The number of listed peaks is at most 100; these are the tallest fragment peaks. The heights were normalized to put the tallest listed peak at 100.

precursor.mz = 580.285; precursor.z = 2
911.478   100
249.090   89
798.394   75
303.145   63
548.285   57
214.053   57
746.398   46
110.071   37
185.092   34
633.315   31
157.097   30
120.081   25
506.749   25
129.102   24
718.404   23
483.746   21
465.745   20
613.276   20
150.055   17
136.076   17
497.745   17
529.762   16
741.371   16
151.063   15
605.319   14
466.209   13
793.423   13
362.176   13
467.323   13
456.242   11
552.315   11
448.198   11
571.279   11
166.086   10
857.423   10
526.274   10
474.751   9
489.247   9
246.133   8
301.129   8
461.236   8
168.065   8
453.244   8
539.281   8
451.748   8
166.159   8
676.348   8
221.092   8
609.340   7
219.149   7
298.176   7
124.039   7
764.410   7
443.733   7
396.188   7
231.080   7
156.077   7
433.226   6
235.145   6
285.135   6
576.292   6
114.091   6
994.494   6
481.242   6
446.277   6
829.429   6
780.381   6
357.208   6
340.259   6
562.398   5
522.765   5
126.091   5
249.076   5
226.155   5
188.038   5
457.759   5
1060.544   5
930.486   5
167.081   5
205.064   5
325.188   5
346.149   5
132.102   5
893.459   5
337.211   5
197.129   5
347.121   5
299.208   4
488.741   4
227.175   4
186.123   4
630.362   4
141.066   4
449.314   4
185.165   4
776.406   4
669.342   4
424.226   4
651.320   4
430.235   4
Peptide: TM[+15.9949]LGKFYHF - 0.99
Formula: C56H78N12O13S
Monoisotopic mass: 1158.5532 Da
Bond coverage: 8 of 8
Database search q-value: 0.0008
Protein: Intraflagellar transport protein 122 homolog (IFT122, Q9HBG6)
Organism: Homo sapiens
Precursor neutral mass: 1158.555 Da
Fragment annotation: 110.071 (imm(H)); 120.081 (imm(F)); 136.076 (imm(Y)); 166.086 (y1); 185.092 (b2-CH4SO); 186.123 (int GK); 231.080 (b2-H2O); 249.090 (b2); 285.135 (y2-H2O); 298.176 (b3-CH4SO); 299.208 (int LGK); 301.129 (int YH); 303.145 (y2); 362.176 (b3); 446.277 (int LGKF); 448.198 (y3-H2O); 456.242 (y7²⁺); 466.209 (y3); 488.741 (b8-H2O²⁺); 497.745 (b8²⁺); 529.762 (y8²⁺); 548.285 (parent-CH4SO²⁺); 571.279 (parent-H2O²⁺); 576.292 (int KFYH); 613.276 (y4); 630.362 (b6-CH4SO); 676.348 (b6-H2O); 741.371 (y5); 793.423 (b7-CH4SO); 798.394 (y6); 829.429 (a7); 857.423 (b7); 911.478 (y7); 930.486 (b8-CH4SO)

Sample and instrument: The origin of the sample is Homo sapiens. No enzymatic digestion preceded the measurement of these peptides. Mass spectrometer Orbitrap Fusion Lumos, fragmentation HCD.